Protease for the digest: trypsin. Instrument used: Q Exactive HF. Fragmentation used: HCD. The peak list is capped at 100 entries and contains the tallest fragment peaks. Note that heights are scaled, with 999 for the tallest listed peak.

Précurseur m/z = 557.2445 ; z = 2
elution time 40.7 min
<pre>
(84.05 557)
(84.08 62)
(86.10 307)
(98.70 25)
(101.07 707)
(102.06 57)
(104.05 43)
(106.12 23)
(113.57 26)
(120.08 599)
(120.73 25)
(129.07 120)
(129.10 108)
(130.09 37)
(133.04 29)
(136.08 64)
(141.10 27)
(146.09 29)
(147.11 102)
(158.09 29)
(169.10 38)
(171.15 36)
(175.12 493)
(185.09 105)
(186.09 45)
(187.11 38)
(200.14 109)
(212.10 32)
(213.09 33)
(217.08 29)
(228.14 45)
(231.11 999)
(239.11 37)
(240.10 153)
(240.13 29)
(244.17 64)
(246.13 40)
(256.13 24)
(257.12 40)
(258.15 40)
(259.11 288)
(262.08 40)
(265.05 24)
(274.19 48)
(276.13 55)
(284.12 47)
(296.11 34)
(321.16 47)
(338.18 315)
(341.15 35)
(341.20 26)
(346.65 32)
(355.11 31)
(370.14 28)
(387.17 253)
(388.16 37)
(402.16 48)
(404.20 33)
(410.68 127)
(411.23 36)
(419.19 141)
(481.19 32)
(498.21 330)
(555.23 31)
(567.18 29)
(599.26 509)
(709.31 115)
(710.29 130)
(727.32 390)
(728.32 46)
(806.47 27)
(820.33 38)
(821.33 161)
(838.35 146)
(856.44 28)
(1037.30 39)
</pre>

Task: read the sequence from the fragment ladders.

In neutral form, the 2+ precursor at m/z 557.2445 has a mass of 1112.474 Da.

The y series goes from the C-terminus, and its starting value is water plus a proton (19.018):
y1 175.12: +156.10 = R
y2 338.18: +163.06 = Y
y3 498.21: +160.03 = C(+57.02)
y4 599.26: +101.05 = T
y5 727.32: +128.06 = Q
Going from the last y ion to the whole peptide (MH+): 386.16 = an unread stretch

b ions in order from the N-terminus, measured from a proton (1.007):
b2 259.11: +258.10 = maybe E + E
b3 387.17: +128.06 = Q

From these steps alone: [258.10]QQTC[+57.0215]YR.

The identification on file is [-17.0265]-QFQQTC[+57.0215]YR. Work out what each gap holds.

- [-17.0265]-QF: calculated 258.100, observed 258.10
Whole peptide: calculated 1112.471 Da, measured 1112.474.

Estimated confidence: firm, 99%
Fragment ions: a1 = 84.05, Q immonium = 101.07, F immonium = 120.08, C(cam) immonium = 133.04, Y immonium = 136.08, y1-NH3 = 158.09, y1 = 175.12, a2 = 231.11, b2 = 259.11, int(TC[+57.0215]) = 262.08, int(FQ) = 276.13, y2-NH3 = 321.16, y2 = 338.18, b3-NH3 = 370.14, b3 = 387.17, int(FQQ) = 404.20, y6-H2O++ = 419.19, y3-NH3 = 481.19, y3 = 498.21, y4 = 599.26, y5-H2O = 709.31, y5-NH3 = 710.29, y5 = 727.32, y6-NH3 = 838.35